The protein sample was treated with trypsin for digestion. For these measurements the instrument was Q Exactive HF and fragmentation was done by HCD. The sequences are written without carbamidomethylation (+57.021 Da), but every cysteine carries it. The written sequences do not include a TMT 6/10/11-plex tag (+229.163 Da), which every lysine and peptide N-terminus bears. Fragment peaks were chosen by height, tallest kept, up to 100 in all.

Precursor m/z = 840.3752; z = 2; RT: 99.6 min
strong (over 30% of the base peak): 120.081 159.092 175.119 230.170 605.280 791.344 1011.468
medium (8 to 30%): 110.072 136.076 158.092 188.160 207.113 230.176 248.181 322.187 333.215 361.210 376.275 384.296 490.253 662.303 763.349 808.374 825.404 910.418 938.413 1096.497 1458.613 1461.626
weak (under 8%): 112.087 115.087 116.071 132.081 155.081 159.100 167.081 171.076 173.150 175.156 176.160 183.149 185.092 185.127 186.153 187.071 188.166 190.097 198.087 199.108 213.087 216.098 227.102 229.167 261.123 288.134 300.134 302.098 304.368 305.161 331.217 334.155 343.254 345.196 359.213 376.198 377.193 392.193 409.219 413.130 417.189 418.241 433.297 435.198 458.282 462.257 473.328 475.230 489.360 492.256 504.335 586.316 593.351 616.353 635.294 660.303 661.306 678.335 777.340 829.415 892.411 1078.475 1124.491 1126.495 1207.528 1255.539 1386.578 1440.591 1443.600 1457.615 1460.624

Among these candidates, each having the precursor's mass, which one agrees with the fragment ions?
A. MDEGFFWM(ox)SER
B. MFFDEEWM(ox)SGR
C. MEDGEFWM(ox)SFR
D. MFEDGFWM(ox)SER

MEDGEFWM(ox)SFR, candidate C.

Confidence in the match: firm
What each peak is: [(112.087, "R-NH3 immonium"), (120.081, "F immonium"), (158.092, "y1-NH3"), (159.092, "W immonium"), (175.119, "y1"), (230.170, "intact tag"), (302.098, "internal EDG"), (305.161, "y2-NH3"), (322.187, "y2"), (333.215, "a1"), (361.210, "b1"), (392.193, "y3-NH3"), (409.219, "y3"), (462.257, "a2"), (490.253, "b2"), (492.256, "y4-CH4SO"), (605.280, "b3"), (662.303, "b4"), (678.335, "y5-CH4SO"), (763.349, "a5"), (791.344, "b5"), (808.374, "precursor-CH4SO++"), (825.404, "y6-CH4SO"), (910.418, "a6"), (938.413, "b6"), (1011.468, "y8-CH4SO"), (1096.497, "a7"), (1124.491, "b7"), (1126.495, "y9-CH4SO"), (1207.528, "b8-CH4SO"), (1255.539, "y10-CH4SO")]